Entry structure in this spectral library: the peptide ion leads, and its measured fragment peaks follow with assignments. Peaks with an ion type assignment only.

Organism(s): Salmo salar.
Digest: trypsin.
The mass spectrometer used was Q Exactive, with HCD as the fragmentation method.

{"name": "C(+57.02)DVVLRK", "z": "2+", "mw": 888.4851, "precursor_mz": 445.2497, "mz": [129.10,130.09,133.04,147.11,248.07,276.06,303.21,347.14,372.20,375.13,416.30,436.24,436.74,515.37,614.43,729.46], "intensity": [100.00,16.80,45.87,28.37,10.57,59.22,11.25,9.29,7.11,22.91,31.17,17.59,17.10,51.05,47.85,18.20], "ann": ["y1-H2O+","y1-NH3+","a1+","y1+","a2+","b2+","y2+","a3+","b6++","b3+","y3+","precursor-H2O++","precursor-NH3++","y4+","y5+","y6+"]}
How sure: 0.99

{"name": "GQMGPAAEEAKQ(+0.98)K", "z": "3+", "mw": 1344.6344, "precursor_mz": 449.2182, "mz": [101.07,102.06,104.05,127.09,129.10,130.09,141.10,143.08,147.11,155.08,158.09,169.06,169.10,173.09,186.09,200.14,201.09,226.12,240.13,258.15,276.16,286.12,297.16,404.25,475.29,477.75,486.75,515.27,604.33,715.36,733.37,804.41,875.44,972.50], "intensity": [8.41,13.90,20.24,44.41,88.67,25.81,23.36,8.43,33.11,43.09,12.29,94.68,21.17,15.69,100.00,10.44,8.20,29.81,15.65,22.95,21.34,9.52,9.36,10.23,15.76,8.07,50.44,36.23,22.33,8.40,32.69,44.58,29.39,9.55], "ann": ["imm Q","imm E","imm M","internal GP-CO","y1-H2O+","y1-NH3+","internal PA-CO","internal AA","y1+","internal GP","a2+","b2-NH3+","internal PA","internal AE-CO","b2+","internal AK","internal AE","internal GPA","internal PAA","y2-H2O+","y2+","internal MGP","internal GPAA","y3+","y4+","y9-H2O++","y9++","y10++","y5+","y6-H2O+","y6+","y7+","y8+","y9+"]}
How sure: 0.99

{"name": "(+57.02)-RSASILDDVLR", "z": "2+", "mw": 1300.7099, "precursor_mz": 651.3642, "mz": [112.09,158.09,175.12,271.18,288.20,301.16,387.27,502.30,642.86,730.41,800.42,915.46,1001.58,1014.52,1088.59,1127.61], "intensity": [8.65,9.58,100.00,13.62,9.00,10.48,75.05,49.91,9.82,11.78,36.63,60.69,9.38,18.07,16.70,8.62], "ann": ["imm R-NH3","y1-NH3+","y1+","y2-NH3+","y2+","b2+","y3+","y4+","precursor-NH3++","y6+","b7+","b8+","y9+","b9+","y10+","b10+"]}
How sure: 0.85

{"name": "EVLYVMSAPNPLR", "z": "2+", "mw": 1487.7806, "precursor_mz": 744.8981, "mz": [104.05,136.08,175.12,183.15,201.12,203.12,211.11,211.14,212.10,213.16,229.12,231.12,235.14,249.16,263.14,277.15,324.19,342.20,368.23,376.22,385.26,477.27,487.26,499.30,505.26,576.33,579.33,586.32,596.35,604.33,667.39,754.42,867.44,885.46,984.53,1147.59], "intensity": [3.17,74.12,20.09,4.64,67.43,4.18,13.15,3.47,5.61,5.45,99.95,4.57,13.61,23.50,11.15,28.64,23.36,54.05,11.04,13.07,11.39,7.84,10.13,2.76,16.48,3.77,8.68,3.16,62.70,4.08,28.34,62.55,4.52,100.00,59.77,29.66], "ann": ["imm M","imm Y","y1+","internal PL-CO","a2+","internal VM-CO","b2-H2O+","internal PL","internal PN","internal VL","b2+","internal VM","internal YV-CO","internal LY-CO","internal YV","internal LY","b3-H2O+","b3+","y3-NH3+","internal VLY","y3+","a4+","b4-H2O+","y4+","b4+","a5+","y5-NH3+","b5-H2O+","y5+","b5+","y6+","y7+","y8-H2O+","y8+","y9+","y10+"]}
How sure: 0.99